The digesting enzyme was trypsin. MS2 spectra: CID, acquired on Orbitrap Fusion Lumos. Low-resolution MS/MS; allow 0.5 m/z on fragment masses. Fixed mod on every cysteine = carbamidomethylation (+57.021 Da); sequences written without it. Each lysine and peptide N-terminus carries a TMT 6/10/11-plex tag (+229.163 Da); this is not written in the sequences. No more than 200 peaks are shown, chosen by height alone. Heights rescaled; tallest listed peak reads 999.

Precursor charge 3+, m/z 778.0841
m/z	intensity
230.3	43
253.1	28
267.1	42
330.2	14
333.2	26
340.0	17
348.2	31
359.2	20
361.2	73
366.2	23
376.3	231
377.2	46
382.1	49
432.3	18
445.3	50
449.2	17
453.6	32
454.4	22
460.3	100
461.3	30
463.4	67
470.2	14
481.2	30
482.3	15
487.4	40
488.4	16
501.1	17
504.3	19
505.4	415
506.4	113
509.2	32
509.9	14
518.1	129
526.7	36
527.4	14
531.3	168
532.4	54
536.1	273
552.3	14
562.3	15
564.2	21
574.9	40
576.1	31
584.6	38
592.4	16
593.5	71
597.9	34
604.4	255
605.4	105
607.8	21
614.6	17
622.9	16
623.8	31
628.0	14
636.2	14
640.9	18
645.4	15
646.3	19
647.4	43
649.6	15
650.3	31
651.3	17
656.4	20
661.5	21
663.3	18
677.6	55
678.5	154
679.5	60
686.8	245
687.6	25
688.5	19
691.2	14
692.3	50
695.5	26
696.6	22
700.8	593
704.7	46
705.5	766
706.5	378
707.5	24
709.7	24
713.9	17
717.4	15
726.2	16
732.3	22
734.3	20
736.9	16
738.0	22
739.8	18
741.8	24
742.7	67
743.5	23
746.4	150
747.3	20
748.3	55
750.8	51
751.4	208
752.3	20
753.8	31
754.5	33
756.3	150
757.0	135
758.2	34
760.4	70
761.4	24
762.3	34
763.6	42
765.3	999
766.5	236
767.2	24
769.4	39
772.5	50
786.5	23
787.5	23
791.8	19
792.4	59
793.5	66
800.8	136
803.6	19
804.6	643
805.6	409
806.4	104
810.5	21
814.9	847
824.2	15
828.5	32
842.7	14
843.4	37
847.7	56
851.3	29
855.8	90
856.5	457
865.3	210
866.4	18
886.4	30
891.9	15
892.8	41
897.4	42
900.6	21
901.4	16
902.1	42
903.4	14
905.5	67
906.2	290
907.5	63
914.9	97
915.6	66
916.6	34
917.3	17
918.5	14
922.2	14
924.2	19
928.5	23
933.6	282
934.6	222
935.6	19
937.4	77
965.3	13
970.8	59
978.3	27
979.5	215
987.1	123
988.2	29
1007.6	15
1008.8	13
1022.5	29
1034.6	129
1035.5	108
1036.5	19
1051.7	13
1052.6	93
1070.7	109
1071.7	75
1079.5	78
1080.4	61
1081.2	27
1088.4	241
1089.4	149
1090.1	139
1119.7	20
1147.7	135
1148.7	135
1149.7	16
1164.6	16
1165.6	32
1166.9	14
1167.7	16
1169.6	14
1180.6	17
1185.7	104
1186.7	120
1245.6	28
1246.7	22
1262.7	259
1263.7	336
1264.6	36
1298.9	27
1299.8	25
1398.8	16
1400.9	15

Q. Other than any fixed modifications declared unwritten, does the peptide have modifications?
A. No, none to report.

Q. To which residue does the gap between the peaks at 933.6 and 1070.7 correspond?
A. Peak-to-peak difference 137.1; matches histidine (H), residue mass 137.1.

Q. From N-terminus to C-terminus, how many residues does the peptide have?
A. Number of residues: 16.

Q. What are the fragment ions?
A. 376.3: y1, 505.4: y2, 604.4: y3, 705.5: y4, 804.6: y5, 933.6: y6, 1070.7: y7, 536.1: y7++, 1185.7: y8, 361.2: b1, 460.3: b2, 531.3: b3, 678.5: b4, 792.4: b5, 1034.6: b7, 1147.7: b8, 1262.7: b9, 700.8: b10++, 765.3: b11++, 814.9: b12++, 865.3: b13++, 914.9: b14++, 487.4: y2-H2O, 786.5: y5-H2O, 787.5: y5-NH3, 915.6: y6-H2O, 1052.6: y7-H2O, 333.2: a1, 377.2: y1 M+1, 461.3: b2 M+1, 488.4: y2-H2O M+1, 506.4: y2 M+1, 532.4: b3 M+1, 605.4: y3 M+1, 679.5: b4 M+1, 706.5: y4 M+1, 805.6: y5 M+1, 1035.5: b7 M+1, 1071.7: y7 M+1

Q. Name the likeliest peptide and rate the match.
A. MVAFNNQIDHEVTVEK, near certain